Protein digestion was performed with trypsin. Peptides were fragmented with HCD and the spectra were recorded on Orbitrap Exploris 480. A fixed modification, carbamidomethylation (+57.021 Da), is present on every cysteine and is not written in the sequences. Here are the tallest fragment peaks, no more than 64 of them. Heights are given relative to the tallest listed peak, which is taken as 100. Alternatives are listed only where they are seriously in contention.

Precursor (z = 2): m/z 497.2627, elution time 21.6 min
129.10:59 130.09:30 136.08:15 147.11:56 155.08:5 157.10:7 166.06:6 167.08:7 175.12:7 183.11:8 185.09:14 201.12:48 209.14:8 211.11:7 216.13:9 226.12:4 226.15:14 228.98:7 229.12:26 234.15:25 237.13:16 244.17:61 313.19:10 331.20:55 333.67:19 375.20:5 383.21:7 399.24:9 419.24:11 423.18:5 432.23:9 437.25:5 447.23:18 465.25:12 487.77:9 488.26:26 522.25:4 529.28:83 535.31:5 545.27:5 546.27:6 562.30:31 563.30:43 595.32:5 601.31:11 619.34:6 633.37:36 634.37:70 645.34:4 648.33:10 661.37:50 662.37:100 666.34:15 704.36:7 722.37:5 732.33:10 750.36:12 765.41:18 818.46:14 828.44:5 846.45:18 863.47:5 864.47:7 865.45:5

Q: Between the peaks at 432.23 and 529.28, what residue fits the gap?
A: The peaks are 97.05 apart, matching proline (P) with residue mass 97.05.

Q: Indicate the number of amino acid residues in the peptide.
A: Residue count: 9.

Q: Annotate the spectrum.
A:
147.11: y1 +K
244.17: y2 +P
375.20: y3 +M
432.23: y4 +G
529.28: y5 +P
666.34: y6 +H
333.67: y6^2
765.41: y7 +V
229.12: b2 +EV
465.25: b4 +VH
562.30: b5 +P
750.36: b7 +GM
129.10: y1-18
130.09: y1-17
226.15: y2-18
211.11: b2-18
447.23: b4-18
601.31: b6-18
201.12: a2
437.25: a4
722.37: a7
488.26: parent-18^2
155.08: internal-PG
209.14: internal-VH-28
237.13: internal-VH
423.18: internal-HPGM

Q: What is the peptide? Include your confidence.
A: EVVHPGMPK, probability 0.99

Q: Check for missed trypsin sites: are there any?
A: None were missed.

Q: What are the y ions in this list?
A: y1, y2, y3, y4, y5, y6 and y7.

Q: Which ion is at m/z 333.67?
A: m/z 333.67: y6^2, the last 6 residues (HPGMPK), charge 2+.

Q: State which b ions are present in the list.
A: b2, b4, b5 and b7.